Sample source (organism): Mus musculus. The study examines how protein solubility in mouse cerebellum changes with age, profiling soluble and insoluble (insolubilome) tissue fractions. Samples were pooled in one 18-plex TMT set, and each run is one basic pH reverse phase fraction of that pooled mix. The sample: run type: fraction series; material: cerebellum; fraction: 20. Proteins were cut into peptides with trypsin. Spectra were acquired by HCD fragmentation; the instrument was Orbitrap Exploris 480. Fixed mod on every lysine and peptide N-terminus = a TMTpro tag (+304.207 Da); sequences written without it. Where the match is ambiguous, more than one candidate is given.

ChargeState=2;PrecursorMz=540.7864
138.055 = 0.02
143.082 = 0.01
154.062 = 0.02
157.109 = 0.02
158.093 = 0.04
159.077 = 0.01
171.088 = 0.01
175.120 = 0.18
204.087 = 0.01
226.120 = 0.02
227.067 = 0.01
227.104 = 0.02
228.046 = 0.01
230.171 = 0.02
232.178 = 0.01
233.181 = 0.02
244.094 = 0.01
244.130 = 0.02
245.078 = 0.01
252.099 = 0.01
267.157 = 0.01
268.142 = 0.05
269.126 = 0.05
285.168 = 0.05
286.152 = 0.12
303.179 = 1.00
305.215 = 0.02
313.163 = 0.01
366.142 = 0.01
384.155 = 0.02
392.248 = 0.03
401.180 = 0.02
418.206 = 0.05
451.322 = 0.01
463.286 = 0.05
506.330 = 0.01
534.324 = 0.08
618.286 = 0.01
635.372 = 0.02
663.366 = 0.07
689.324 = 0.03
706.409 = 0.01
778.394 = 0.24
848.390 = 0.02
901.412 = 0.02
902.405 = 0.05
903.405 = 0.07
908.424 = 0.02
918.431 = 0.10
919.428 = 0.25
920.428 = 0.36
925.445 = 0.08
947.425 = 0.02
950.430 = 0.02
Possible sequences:
1. SAAEDQR (near certain)
Modifications: only the fixed ones; Elemental formula: C37[13C]7H74N12[15N]2O17; Monoisotopic mass: 1079.5532 Da; Precursor error: +4.7 ppm; Share of listed intensity explained: 60%; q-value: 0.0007; Protein match: Protein phosphatase 1 regulatory inhibitor subunit 16B (Ppp1r16b, Q8VHQ3); Location: 373-379; Precursor neutral mass: 1079.558 Da; Order taken from the database: none
Peak identities: internal AA at 143.082 | y1-H2O at 157.109 | y1-NH3 at 158.093 | y1 at 175.120 | internal ED-H2O at 227.067 | internal DQ at 244.094 | internal ED at 245.078 | y2-H2O at 285.168 | y2-NH3 at 286.152 | y2 at 303.179 | intact tag at 305.215 | b1 at 392.248 | y3-NH3 at 401.180 | y3 at 418.206 | b2 at 463.286 | a3 at 506.330 | b3 at 534.324 | y5 at 618.286 | a4 at 635.372 | b4 at 663.366 | y6 at 689.324 | b5 at 778.394